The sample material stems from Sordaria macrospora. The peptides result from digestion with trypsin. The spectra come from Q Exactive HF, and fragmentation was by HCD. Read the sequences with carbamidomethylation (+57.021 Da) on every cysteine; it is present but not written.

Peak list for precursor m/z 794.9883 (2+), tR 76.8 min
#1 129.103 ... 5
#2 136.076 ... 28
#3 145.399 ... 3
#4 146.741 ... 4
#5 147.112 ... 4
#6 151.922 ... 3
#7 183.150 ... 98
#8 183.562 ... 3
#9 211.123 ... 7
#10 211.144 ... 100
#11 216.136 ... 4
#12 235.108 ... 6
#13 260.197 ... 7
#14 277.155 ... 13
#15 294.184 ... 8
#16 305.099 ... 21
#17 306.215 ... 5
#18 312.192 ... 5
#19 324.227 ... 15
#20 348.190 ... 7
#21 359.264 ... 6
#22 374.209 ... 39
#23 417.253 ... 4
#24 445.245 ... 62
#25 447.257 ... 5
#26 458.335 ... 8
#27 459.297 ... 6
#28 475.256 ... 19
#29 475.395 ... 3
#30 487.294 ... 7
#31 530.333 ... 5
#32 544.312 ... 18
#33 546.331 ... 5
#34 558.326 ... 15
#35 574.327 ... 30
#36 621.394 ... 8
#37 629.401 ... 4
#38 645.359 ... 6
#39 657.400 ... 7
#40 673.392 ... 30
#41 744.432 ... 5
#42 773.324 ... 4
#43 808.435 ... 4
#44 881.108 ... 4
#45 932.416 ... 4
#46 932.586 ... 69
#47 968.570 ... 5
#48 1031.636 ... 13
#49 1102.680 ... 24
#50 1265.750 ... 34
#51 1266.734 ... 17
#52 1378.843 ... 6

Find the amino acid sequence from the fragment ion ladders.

Given a precursor m/z of 794.9883 and a charge of 2+, the neutral mass equals 1587.962 Da.

y series, read from the C-terminus, starting from water plus a proton (19.018):
y1 147.112: +128.094 = K
y2 260.197: +113.085 = L/I
y3 359.264: +99.067 = V
y4 458.335: +99.071 = V
y5 621.394: +163.059 = Y
y ion 932.586: +311.192 = a stretch that the mass alone does not identify
y ion 1031.636: +99.050 = V
y ion 1102.680: +71.044 = A
y ion 1265.750: +163.070 = Y
y ion 1378.843: +113.093 = L/I
Remainder from the last y ion to MH+: 210.13 = a gap, perhaps L/I + P

Reading the b ions from the N-terminus, with a proton (1.007) as the start:
b2 211.144: +210.137 = a gap, perhaps L/I + P
b3 324.227: +113.083 = L/I
b4 487.294: +163.067 = Y
b5 558.326: +71.032 = A
b6 657.400: +99.074 = V
b ion 968.570: +311.170 = a stretch that the mass alone does not identify

Putting the steps together: <gap 210.137>LYAV<gap 311.170>YVVLK. This is not a full sequence. Leu and Ile weigh the same, so both are written L.

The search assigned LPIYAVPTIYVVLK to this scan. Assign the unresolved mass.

- LP: calculated 210.137, observed 210.137
- PTI: calculated 311.185, observed 311.170
Total: 1587.964 Da calculated, 1587.962 Da from the precursor.

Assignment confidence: 0.99
Ion assignments: 211.144 (b2+) | 183.150 (a2+) | 932.586 (y8+) | 445.245 (int. PIYA) | 374.209 (int. PIY) | 1265.750 (y11+) | 673.392 (int. PTIYVV) | 574.327 (int. PTIYV) | 136.076 (Y immonium) | 1102.680 (y10+) | 475.256 (int. PTIY) | 544.312 (int. PIYAV) | 324.227 (b3+) | 558.326 (b5+) | 1031.636 (y9+) | 277.155 (int. IY) | 621.394 (y5+) | 294.184 (int. PTI-H2O) | 458.335 (y4+) | 260.197 (y2+) | 348.190 (int. IYA) | 657.400 (b6+) | 487.294 (b4+) | 1378.843 (y12+) | 459.297 (a4+) | 359.264 (y3+) | 235.108 (int. YA) | 530.333 (a5+) | 306.215 (b3-H2O+) | 312.192 (int. PTI) | 447.257 (int. IYAV) | 129.103 (y1-H2O+) | 968.570 (b9+) | 629.401 (a6+) | 147.112 (y1+)